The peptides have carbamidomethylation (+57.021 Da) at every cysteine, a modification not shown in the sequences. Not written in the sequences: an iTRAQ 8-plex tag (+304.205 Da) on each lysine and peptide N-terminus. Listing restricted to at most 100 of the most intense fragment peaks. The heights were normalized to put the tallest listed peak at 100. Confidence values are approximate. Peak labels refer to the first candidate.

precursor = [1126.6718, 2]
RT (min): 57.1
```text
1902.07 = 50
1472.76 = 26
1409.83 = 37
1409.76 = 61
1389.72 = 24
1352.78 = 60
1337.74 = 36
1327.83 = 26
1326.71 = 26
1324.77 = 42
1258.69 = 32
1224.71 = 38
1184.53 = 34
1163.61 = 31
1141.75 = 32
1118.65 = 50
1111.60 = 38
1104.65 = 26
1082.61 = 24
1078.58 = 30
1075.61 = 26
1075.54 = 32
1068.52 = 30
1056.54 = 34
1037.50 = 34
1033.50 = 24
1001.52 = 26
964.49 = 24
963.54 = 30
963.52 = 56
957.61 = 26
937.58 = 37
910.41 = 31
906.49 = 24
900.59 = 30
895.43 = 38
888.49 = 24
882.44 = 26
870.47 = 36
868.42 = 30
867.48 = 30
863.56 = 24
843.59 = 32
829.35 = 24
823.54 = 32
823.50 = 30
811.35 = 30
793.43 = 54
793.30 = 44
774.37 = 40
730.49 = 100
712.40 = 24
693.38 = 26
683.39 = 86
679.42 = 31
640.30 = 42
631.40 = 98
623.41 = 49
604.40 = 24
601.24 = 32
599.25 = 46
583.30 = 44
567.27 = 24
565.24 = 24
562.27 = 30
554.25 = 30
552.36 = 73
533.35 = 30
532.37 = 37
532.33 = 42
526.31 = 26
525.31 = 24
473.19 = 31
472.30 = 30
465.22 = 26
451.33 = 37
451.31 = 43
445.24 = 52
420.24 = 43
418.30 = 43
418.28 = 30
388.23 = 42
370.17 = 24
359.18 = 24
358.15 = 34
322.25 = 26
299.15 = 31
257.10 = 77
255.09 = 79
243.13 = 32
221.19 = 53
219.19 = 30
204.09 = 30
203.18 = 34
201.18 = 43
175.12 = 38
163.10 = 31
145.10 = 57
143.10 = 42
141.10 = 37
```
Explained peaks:
| m/z | ion |
|---|---|
| 175.12 | y1 |
| 683.39 | y6 |
| 1111.60 | y9 |
| 1409.76 | y13 |
| 418.30 | b1 |
| 532.33 | b2 |
| 631.40 | b3 |
| 730.49 | b4 |
| 900.59 | b6 |
| 957.61 | b7 |
| 1141.75 | b9 |
Best candidate: LNVVLGGAIWLEPNPISR (confidence 99%)
Calculated monoisotopic mass: 2251.2995 Da; Error: +13.1 ppm; Matched intensity: 16%; Bond coverage: 10 of 17; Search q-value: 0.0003; Order not shown by the fragments: A8-I9, W10-E12, P13-S17

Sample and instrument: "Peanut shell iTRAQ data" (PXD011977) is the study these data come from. The sample comes from Arachis hypogaea. Sample conditions: run type: fraction series; material: shell; extract: high-pH reversed-phase peptide fraction; itraq channels: mixed treatment conditions. The peptides come from proteins digested with trypsin. Acquired on TripleTOF 5600.